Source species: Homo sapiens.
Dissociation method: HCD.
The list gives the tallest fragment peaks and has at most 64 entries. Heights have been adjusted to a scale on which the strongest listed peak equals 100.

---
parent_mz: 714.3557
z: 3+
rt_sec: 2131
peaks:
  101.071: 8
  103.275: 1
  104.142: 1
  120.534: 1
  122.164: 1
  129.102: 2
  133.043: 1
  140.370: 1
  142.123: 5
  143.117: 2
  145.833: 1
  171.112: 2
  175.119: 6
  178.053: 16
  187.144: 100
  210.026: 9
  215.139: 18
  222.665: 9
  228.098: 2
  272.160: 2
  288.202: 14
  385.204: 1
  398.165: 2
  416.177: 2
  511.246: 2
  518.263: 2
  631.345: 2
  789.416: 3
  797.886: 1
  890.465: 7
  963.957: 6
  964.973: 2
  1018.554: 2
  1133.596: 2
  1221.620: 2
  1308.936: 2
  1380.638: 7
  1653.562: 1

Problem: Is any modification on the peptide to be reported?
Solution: Yes. Reportable: carbamidomethylation on C9.

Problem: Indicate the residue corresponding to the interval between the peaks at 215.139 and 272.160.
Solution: Here the gap is 57.021, a match for glycine (G) with its residue mass of 57.021.

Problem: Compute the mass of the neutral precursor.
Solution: It comes to 2140.045 Da, via (m/z − 1.00728) × 3.

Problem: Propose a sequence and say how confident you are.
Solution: TLGSTSTIC(cam)SDKTGTLTQNR
Match confidence: 99%

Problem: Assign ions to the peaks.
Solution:
187.144 a2
215.139 b2
101.071 imm(Q)
890.465 y8
1380.638 y12
175.119 y1
963.957 y18(2+)
789.416 y7
518.263 y4
272.160 b3
1018.554 y9
143.117 internal LG-CO
171.112 internal LG
631.345 y5
1133.596 y10
797.886 y14(2+)
133.043 imm(C(cam))

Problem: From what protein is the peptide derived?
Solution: Sodium/potassium-transporting ATPase subunit alpha-1 (ATP1A1, P05023), residues 366 to 385 (shared; other genes: 3).